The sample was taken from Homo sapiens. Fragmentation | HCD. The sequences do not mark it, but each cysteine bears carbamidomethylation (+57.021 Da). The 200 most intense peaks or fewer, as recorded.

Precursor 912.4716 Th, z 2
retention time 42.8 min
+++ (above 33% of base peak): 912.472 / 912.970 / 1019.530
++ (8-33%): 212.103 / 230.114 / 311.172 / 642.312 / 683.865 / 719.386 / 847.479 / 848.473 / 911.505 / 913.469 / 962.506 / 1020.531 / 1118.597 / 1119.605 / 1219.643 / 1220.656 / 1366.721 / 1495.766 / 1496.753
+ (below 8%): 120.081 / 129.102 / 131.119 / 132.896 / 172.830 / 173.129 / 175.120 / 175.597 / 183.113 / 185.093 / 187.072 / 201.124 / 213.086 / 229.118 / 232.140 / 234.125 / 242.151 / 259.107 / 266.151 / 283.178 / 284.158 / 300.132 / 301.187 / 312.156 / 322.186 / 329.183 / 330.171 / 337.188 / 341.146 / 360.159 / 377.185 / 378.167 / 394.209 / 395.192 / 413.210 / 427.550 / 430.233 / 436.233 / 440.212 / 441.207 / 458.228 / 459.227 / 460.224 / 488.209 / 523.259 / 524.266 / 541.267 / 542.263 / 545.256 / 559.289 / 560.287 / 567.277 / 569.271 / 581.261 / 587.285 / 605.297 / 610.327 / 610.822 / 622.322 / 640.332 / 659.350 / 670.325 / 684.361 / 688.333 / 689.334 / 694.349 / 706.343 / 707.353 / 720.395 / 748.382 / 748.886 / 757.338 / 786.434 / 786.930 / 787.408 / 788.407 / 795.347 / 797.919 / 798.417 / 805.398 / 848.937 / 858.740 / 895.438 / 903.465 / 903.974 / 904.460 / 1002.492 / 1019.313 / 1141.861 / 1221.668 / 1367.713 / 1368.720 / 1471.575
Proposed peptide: GATVEFTVGDKPVSNFR
Confidence: high, 99%
Other candidates: n/a
Modifications: none; Formula: C81H126N22O26; Precursor mass error: +4.0 ppm; Explained intensity: 81%; Protein: Protein unc-119 homolog B (UNC119B, A6NIH7); Position in protein: 155-171; Taxon: Homo sapiens
Labelled peaks:
120.081 Imm-F
173.129 int. TV-CO
175.120 y1+
183.113 int. TV-H2O
201.124 int. TV
212.103 b3-H2O+
229.118 int. VE
230.114 b3+
301.187 a4+
311.172 b4-H2O+
322.186 y2+
329.183 b4+
360.159 int. EFT-H2O
378.167 int. EFT
430.233 a5+
436.233 y3+
440.212 b5-H2O+
458.228 b5+
523.259 y4+
524.266 y4+ M+1
587.285 b6-H2O+
605.297 b6+
610.327 y11++
622.322 y5+
683.865 y12++
684.361 y12++ M+1
688.333 b7-H2O+
689.334 b7-H2O+ M+1
706.343 b7+
707.353 b7+ M+1
719.386 y6+
720.395 y6+ M+1
748.382 y13++
748.886 y13++ M+1
787.408 b8-H2O+
788.407 b8-H2O+ M+1
797.919 y14++
798.417 y14++ M+1
847.479 y7+
903.465 parent-H2O++
903.974 parent-H2O++ M+1
912.472 parent++
912.970 parent++ M+1
913.469 parent++ M+2
962.506 y8+
1002.492 y9-NH3+
1019.530 y9+
1020.531 y9+ M+1
1118.597 y10+
1119.605 y10+ M+1
1219.643 y11+
1220.656 y11+ M+1
1221.668 y11+ M+2
1366.721 y12+
1367.713 y12+ M+1
1368.720 y12+ M+2
1495.766 y13+